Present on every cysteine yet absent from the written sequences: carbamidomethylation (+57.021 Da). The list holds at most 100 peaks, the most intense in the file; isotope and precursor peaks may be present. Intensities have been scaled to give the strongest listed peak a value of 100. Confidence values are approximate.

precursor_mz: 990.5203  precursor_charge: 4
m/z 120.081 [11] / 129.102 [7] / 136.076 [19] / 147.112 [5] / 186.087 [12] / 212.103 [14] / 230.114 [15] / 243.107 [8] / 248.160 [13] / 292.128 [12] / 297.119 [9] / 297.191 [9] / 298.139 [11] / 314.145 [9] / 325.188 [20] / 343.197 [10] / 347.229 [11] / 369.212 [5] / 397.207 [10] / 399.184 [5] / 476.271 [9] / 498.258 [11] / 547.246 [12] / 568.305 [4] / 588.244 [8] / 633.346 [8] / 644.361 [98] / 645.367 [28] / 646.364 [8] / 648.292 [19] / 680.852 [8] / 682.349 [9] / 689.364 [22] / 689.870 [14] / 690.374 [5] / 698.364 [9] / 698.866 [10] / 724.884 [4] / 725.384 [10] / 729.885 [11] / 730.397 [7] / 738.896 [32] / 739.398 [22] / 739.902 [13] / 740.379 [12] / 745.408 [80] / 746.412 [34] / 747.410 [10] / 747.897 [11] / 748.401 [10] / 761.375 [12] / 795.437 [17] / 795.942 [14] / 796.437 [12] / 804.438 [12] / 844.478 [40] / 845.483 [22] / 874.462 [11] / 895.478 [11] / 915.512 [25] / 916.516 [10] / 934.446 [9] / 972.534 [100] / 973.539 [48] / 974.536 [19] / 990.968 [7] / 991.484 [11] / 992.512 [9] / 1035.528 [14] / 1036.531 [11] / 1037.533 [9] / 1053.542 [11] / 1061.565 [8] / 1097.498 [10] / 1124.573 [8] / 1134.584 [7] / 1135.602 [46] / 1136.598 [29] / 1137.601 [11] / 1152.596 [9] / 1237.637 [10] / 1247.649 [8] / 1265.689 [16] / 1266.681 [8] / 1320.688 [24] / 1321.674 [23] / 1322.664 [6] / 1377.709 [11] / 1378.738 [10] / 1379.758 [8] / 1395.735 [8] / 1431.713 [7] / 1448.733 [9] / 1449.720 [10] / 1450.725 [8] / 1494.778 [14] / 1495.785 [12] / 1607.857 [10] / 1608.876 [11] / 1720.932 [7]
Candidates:
- GATIPYHPSLSLGTVLLSANQGFSVQGQYGAVTPAEVTK: 99%
Modifications: none
Elemental formula: C178H280N46O56
Calculated monoisotopic mass: 3958.0476 Da
Precursor error: +1.1 ppm
Share of listed intensity explained: 77%
Order not shown by the fragments: G1-T3, P5-H7, P8-S11, G13-T14, S18-V25, G27-Q28, P34-A35
Identified fragments: 120.081 [immonium F], 129.102 [y1-H2O], 136.076 [immonium Y], 147.112 [y1], 186.087 [int(AN)], 212.103 [b3-H2O], 230.114 [b3], 243.107 [int(NQ)], 248.160 [y2], 292.128 [int(QY)], 298.139 [int(PAE)], 314.145 [int(ANQ)], 325.188 [b4-H2O], 343.197 [b4], 347.229 [y3], 369.212 [int(AVTP)], 397.207 [int(PAEV)], 399.184 [int(TPAE)], 476.271 [y4], 498.258 [int(PAEVT)], 568.305 [y11²⁺], 644.361 [y6], 645.367 [y6 M+1], 646.364 [y6 M+2], 689.364 [b14-H2O²⁺], 689.870 [b14-H2O²⁺ M+1], 690.374 [b14-H2O²⁺ M+2], 698.364 [b14²⁺], 698.866 [b14²⁺ M+1], 724.884 [y14²⁺], 738.896 [b15-H2O²⁺], 739.398 [b15-H2O²⁺ M+1], 739.902 [b15-H2O²⁺ M+2], 740.379 [b7], 745.408 [y7], 746.412 [y7 M+1], 747.410 [y7 M+2], 747.897 [b15²⁺], 748.401 [b15²⁺ M+1], 795.437 [b16-H2O²⁺], 795.942 [b16-H2O²⁺ M+1], 796.437 [b16-H2O²⁺ M+2], 804.438 [b16²⁺], 844.478 [y8], 845.483 [y8 M+1], 915.512 [y9], 916.516 [y9 M+1], 972.534 [y10], 973.539 [y10 M+1], 974.536 [y10 M+2], 1124.573 [b11], 1135.602 [y11], 1136.598 [y11 M+1], 1137.601 [y11 M+2], 1237.637 [b12], 1247.649 [b25-NH3²⁺], 1320.688 [y13], 1377.709 [b14-H2O], 1395.735 [b14], 1431.713 [y14-NH3], 1448.733 [y14], 1494.778 [b15], 1495.785 [b15 M+1], 1607.857 [b16], 1720.932 [b17]

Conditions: Organism of origin: Homo sapiens. Cleavage enzyme: trypsin. MS/MS fragmentation: HCD.